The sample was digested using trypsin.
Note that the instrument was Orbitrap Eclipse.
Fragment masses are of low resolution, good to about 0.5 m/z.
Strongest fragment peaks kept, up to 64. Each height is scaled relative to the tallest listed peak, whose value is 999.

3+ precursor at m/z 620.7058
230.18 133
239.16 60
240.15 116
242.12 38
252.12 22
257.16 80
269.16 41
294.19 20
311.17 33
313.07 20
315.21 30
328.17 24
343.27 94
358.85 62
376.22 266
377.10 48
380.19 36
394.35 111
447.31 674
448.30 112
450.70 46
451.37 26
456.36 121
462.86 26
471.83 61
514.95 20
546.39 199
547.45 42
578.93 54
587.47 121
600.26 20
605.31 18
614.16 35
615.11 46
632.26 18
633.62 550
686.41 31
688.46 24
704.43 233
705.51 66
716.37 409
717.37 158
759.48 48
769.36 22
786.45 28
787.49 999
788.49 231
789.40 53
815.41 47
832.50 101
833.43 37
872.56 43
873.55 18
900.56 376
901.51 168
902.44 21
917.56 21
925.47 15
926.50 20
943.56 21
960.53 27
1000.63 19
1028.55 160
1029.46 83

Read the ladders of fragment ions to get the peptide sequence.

A neutral mass of 1859.096 Da follows from the precursor at m/z 620.7058 with charge 3+.

Series: y; read from: C-terminus; start: water plus a proton (19.018):
y1 376.22: +357.20 = K(+229.16)
y2 447.31: +71.09 = A
y3 546.39: +99.08 = V
y4 633.62: +87.23 = S
y5 704.43: +70.81 = A
y6 832.50: +128.07 = Q
y7 960.53: +128.03 = Q
Step from the last y ion to MH+: 899.57 = a gap that this step does not resolve

b ladder (N-terminus first), start = proton (1.007):
b1 343.27: +342.26 = L/I with the terminal +229.16
b2 456.36: +113.09 = L/I
b3 587.47: +131.11 = M
b4 716.37: +128.90 = E
b5 787.49: +71.12 = A
b6 900.56: +113.07 = L/I
b7 1028.55: +127.99 = Q

Record: peptide [+229.1629]-IIMEAIQQASVAK[+229.1629], matched; mass 1859.096 Da, calculated. The ladders do not distinguish L from I.

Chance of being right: 0.99
Fragment matches: b(5) = 787.49, y(2) = 447.31, y(4) = 633.62, b(4) = 716.37, b(6) = 900.56, y(1) = 376.22, y(5) = 704.43, b(5) isotope = 788.49, y(3) = 546.39, b(6) isotope = 901.51, b(7) = 1028.55, b(4) isotope = 717.37, b(3) = 587.47, b(2) = 456.36, y(2) isotope = 448.30, b(5)++ = 394.35, y(6) = 832.50, b(1) = 343.27, b(7) isotope = 1029.46, y(5) isotope = 705.51, y(7)-H2O++ = 471.83, b(8)++ = 578.93, y(1) isotope = 377.10, y(3) isotope = 547.45, y(6) isotope = 833.43, y(5)-H2O = 686.41, a(1) = 315.21, y(7) = 960.53, a(4) = 688.46, b(5)-H2O = 769.36, y(7)-NH3 = 943.56